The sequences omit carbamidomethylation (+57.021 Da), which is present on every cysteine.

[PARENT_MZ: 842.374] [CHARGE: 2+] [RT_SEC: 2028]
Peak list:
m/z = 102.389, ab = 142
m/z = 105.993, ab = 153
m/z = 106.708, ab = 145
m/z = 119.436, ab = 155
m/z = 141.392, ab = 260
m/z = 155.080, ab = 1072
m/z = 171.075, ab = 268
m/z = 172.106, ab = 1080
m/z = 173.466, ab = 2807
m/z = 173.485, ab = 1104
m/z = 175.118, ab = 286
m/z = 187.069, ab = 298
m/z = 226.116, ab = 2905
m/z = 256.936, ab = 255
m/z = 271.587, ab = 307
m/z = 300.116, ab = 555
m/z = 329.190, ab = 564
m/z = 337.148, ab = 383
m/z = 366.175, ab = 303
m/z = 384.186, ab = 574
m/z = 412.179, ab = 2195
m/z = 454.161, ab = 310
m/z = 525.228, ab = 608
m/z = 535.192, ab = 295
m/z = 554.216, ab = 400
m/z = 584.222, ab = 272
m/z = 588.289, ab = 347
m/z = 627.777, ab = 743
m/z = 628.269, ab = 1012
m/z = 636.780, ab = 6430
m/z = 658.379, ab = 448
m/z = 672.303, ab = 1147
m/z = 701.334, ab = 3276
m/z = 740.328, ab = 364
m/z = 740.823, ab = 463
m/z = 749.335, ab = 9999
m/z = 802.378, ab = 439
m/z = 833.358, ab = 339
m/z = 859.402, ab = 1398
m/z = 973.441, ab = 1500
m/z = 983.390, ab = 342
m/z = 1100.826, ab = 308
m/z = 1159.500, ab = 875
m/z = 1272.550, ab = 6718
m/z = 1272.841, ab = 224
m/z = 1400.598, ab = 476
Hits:
1) GEPGAP(+15.99)GENGTP(+15.99)GAMGPR, fairly confident, 90%
Elemental formula: C67H106N22O27S | Calculated mass: 1682.7318 Da | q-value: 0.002 | Measured neutral mass: 1682.733 Da | Stretches of unproven order: G1-E2, G7-E8, G13-M15, G16-P17
Marked peaks: 155.08: int PG, 171.08: int P(+15.99)G, 175.12: y1, 187.07: b2, 226.12: int PGA, 300.12: int P(+15.99)GE, 329.19: y3, 384.19: a5, 412.18: b5, 525.23: b6, 588.29: y6, 627.78: y13-H2O^2, 628.27: y13-NH3^2, 636.78: y13^2, 672.30: y14^2, 701.33: y7, 740.33: y16-H2O^2, 740.82: y16-NH3^2, 749.34: y16^2, 802.38: y8, 833.36: parent-H2O^2, 859.40: y9, 973.44: y10, 983.39: b11, 1159.50: y12, 1272.55: y13, 1400.60: y15

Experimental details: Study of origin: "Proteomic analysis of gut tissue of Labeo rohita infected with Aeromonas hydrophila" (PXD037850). Species sampled: Labeo rohita. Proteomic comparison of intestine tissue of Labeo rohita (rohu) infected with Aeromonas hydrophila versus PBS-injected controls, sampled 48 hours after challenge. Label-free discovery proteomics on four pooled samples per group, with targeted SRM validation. Conditions of this sample: material: intestine tissue; treatment: vehicle (PBS injection); time: 48 hours post infection. Proteolysis: trypsin. MS/MS on Orbitrap Fusion, fragmentation by HCD.